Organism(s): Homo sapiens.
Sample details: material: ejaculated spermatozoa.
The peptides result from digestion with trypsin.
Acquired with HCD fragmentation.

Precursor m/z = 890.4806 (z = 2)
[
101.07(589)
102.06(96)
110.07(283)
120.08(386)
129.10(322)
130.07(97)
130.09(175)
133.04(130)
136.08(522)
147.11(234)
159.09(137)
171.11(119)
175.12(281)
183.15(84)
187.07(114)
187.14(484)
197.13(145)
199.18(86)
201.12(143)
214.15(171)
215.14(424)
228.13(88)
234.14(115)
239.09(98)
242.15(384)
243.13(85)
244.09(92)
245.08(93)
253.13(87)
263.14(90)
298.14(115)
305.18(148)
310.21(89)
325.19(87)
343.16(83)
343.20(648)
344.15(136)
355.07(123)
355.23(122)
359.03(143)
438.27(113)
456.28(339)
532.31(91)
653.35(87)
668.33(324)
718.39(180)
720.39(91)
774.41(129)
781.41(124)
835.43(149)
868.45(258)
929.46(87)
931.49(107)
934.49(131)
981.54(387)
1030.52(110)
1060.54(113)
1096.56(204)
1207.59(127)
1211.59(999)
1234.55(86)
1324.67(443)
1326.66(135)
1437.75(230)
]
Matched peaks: 175.12 = y1+, 668.33 = y6+, 781.41 = y7+, 868.45 = y8+, 981.54 = y9+, 1096.56 = y10+, 1211.59 = y11+, 1324.67 = y12+, 1437.75 = y13+, 215.14 = b2+, 343.20 = b3+, 456.28 = b4+, 774.41 = y14-H2O++, 197.13 = b2-H2O+, 325.19 = b3-H2O+, 438.27 = b4-H2O+, 187.14 = a2+, 171.11 = internal IG, 201.12 = internal LS, 214.15 = internal LQ-CO, 242.15 = internal LQ, 344.15 = internal LN[+0.9840]D, 355.23 = internal LQL, 101.07 = immonium Q, 136.08 = immonium Y
Candidate sequences:
1) TLQLLN[+0.9840]DLSIGYSSVR 99%
Elemental formula: C78H130N20O27
Calculated monoisotopic mass: 1778.9414 Da
Explained intensity: 61%
Cleavages seen: 10 of 15
Taxon: Homo sapiens
Stretches of unproven order: T1-L2, G11-V15